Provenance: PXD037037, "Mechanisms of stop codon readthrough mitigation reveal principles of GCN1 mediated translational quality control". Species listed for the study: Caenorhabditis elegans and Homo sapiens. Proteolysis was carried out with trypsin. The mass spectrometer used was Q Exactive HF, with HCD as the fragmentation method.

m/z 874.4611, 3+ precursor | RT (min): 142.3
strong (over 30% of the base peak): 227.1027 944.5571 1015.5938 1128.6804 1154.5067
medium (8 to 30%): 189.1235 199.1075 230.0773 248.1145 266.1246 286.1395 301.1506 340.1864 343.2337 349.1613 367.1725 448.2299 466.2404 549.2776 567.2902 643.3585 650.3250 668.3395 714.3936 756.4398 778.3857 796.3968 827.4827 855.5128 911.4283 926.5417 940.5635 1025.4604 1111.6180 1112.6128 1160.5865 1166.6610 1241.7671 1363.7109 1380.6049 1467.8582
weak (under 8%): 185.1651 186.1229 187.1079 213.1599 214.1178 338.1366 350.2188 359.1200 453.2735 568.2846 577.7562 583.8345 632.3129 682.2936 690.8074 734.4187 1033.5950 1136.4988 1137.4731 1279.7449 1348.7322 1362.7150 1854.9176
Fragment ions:
m/z 189.1235: y2 +VA
m/z 734.4187: y6
m/z 944.5571: y8 +PL
m/z 1015.5938: y9 +A
m/z 1128.6804: y10 +L
m/z 1241.7671: y11 +L
m/z 1467.8582: y13 +PE
m/z 266.1246: b3 +GAH
m/z 367.1725: b4 +T
m/z 466.2404: b5 +V
m/z 567.2902: b6 +T
m/z 668.3395: b7 +T
m/z 796.3968: b8 +Q
m/z 911.4283: b9 +N(deam)
m/z 1025.4604: b10 +N
m/z 1154.5067: b11 +E
m/z 577.7562: b11++
m/z 1380.6049: b13 +PE
m/z 690.8074: b13++
m/z 1160.5865: b21++
m/z 926.5417: y8-H2O
m/z 248.1145: b3-H2O
m/z 349.1613: b4-H2O
m/z 448.2299: b5-H2O
m/z 549.2776: b6-H2O
m/z 650.3250: b7-H2O
m/z 778.3857: b8-H2O
m/z 1136.4988: b11-H2O
m/z 1137.4731: b11-NH3
m/z 682.2936: b13-NH3++
m/z 185.1651: internal-IV-CO
m/z 199.1075: internal-EP-CO
m/z 213.1599: internal-IV
m/z 227.1027: internal-EP
m/z 230.0773: internal-N(deam)N
m/z 340.1864: internal-PEL
m/z 359.1200: internal-N(deam)NE
m/z 453.2735: internal-PELL
m/z 643.3585: internal-PLRFE
m/z 756.4398: internal-PLRFEI
Best candidate: GAHTVTTQN(deam)NEPELLAPLRFEIVA
Confidence in the match: fairly high
Other possibilities: GAHTVTTQNN(deam)EPELLAPLRFEIVA [very low]
Modifications: deamidation on N9 | Chemical formula: C116H185N31O38 | Explained intensity: 76% | Bonds covered: 16 of 23 | Observed mass: 2620.361 Da